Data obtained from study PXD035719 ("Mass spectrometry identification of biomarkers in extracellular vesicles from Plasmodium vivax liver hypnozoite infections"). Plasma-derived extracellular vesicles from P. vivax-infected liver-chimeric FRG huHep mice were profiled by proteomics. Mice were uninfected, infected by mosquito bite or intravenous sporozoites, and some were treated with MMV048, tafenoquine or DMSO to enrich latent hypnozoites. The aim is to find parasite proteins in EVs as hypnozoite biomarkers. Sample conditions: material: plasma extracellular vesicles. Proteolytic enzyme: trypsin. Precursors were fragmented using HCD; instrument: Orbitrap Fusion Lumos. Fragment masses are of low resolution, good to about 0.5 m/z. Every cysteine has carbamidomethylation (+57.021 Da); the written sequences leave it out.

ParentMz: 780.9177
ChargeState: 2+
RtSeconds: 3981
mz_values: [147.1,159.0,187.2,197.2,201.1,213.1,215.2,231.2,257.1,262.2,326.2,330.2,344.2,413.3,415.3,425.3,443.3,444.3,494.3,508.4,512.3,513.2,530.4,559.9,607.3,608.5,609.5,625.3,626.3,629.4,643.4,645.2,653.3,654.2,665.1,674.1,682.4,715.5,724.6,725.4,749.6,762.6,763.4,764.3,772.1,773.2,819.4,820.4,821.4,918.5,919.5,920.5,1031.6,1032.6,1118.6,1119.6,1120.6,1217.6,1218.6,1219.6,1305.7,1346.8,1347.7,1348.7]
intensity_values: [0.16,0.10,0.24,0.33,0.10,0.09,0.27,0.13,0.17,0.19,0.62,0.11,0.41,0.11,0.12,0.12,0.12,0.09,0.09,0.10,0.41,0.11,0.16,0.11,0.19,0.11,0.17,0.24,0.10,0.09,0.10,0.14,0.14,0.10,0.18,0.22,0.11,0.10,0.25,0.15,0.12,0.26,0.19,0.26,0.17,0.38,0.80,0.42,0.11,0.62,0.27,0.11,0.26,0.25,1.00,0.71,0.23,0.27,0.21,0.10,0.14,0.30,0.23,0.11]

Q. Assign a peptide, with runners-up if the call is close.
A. ITEVSLVGHLSYDK (high, 99%)

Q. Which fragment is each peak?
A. 1118.6 [y10] | 819.4 [y7] | 1119.6 [y10 isotope] | 918.5 [y8] | 326.2 [b3-H2O] | 820.4 [y7 isotope] | 344.2 [b3] | 512.3 [y4] | 197.2 [b2-H2O] | 1346.8 [y12] | 919.5 [y8 isotope] | 215.2 [b2] | 1217.6 [y11] | 1031.6 [y9] | 724.6 [y13++ or b7-H2O] | 187.2 [a2] | 625.3 [y5 or b6-H2O] | 1347.7 [y12 isotope] | 674.1 [y12++] | 1218.6 [y11 isotope] | 607.3 [y5-H2O] | 262.2 [y2] | 609.5 [y11++] | 772.1 [precursor-H2O++] | 147.1 [y1] | 530.4 [b5] | 415.3 [a4] | 425.3 [y3 or b4-H2O] | 443.3 [b4] | 513.2 [y4 isotope] | 559.9 [y10++ or b11-H2O++] | 643.4 [b6] | 494.3 [y4-H2O]

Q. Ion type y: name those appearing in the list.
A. y1, y2, y4, y7, y8, y9, y10, y11 and y12.

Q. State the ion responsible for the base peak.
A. That peak, m/z 1118.6, is y10: the last 10 residues (SLVGHLSYDK), charge 1+.

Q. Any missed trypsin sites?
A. No, none.

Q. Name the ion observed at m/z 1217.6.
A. At m/z 1217.6: y11, corresponding to the last 11 residues (VSLVGHLSYDK), charge 1+.